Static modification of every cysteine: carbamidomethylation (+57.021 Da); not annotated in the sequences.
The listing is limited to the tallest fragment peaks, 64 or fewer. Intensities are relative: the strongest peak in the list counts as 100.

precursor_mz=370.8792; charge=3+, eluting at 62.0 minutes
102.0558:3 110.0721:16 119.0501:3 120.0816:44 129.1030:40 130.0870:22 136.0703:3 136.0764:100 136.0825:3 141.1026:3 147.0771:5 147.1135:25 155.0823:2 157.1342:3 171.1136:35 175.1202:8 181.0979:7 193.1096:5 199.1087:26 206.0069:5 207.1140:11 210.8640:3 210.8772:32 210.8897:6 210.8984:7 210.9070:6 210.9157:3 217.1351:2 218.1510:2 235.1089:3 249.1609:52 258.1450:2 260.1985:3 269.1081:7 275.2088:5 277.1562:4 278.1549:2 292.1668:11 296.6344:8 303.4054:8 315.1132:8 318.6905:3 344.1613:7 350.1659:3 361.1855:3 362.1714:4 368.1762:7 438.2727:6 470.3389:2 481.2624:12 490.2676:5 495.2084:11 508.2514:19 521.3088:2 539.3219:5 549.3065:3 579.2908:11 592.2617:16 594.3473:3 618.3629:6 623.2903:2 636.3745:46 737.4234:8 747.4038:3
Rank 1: YIPTPTYKK
Chance of being right: 0.99
Not ruled out: -
Molecular formula: C54H83N11O14
Error: +3.3 ppm
Backbone bonds with an ion: 7 of 8
From protein: Probable cytochrome P450 12c1, mitochondrial (Cyp12c1, Q9VVR9)
Taxon: Drosophila melanogaster
Neutral mass: 1109.616 Da
Fragment ions: y1-H2O = 129.1030; y1-NH3 = 130.0870; Imm-Y = 136.0764; y1 = 147.1135; a2 = 249.1609; y2 = 275.2088; b2 = 277.1562; y5(2+) = 318.6905; int. PTY-H2O = 344.1613; int. PTY = 362.1714; y3 = 438.2727; int. PTYK = 490.2676; y4-H2O = 521.3088; y4 = 539.3219; y5-H2O = 618.3629; y5 = 636.3745; y6 = 737.4234

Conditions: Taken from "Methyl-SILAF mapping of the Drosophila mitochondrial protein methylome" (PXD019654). This one is from Drosophila melanogaster. Proteolysis: trypsin. Fragmentation | HCD.